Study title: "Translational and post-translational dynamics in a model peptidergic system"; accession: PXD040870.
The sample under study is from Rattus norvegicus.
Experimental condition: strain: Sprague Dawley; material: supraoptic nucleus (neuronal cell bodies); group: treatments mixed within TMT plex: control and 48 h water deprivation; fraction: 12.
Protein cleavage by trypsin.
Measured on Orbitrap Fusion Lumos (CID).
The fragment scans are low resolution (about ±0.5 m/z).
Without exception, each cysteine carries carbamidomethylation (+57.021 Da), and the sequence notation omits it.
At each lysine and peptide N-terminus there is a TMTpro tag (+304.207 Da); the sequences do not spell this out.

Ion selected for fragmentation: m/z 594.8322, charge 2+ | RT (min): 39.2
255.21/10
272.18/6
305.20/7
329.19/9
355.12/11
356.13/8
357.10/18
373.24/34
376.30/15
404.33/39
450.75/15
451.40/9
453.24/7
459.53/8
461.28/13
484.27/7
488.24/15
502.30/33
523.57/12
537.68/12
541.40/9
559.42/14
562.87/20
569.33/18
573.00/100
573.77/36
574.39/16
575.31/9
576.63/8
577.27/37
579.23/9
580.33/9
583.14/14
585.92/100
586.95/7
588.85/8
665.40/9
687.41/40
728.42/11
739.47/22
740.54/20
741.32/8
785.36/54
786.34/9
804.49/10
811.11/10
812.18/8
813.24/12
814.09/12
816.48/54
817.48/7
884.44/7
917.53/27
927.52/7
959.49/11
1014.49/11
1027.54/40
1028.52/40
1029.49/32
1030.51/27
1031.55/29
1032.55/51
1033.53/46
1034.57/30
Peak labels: 255.21 y2-NH3, 272.18 y2, 373.24 y3, 376.30 a1, 404.33 b1, 461.28 b2, 484.27 y4-H2O, 502.30 y4, 585.92 precursor-H2O++, 687.41 b4, 728.42 y6, 785.36 y7, 786.34 y7 iso1, 816.48 b5, 817.48 b5 iso1, 917.53 b6, 1014.49 b7
Matches:
* VGPEETPR	confident, 99%
Chemical formula: C45[13C]7H86N12[15N]2O17; Precursor mass error: +2.3 ppm; Share of listed intensity explained: 35%; Backbone bonds with an ion: 6 of 7; From protein: Glutamate receptor ionotropic, kainate 5 (Grik5, Q63273); Location: 120-127; Protein's organism: Rattus norvegicus; Observed mass: 1187.650 Da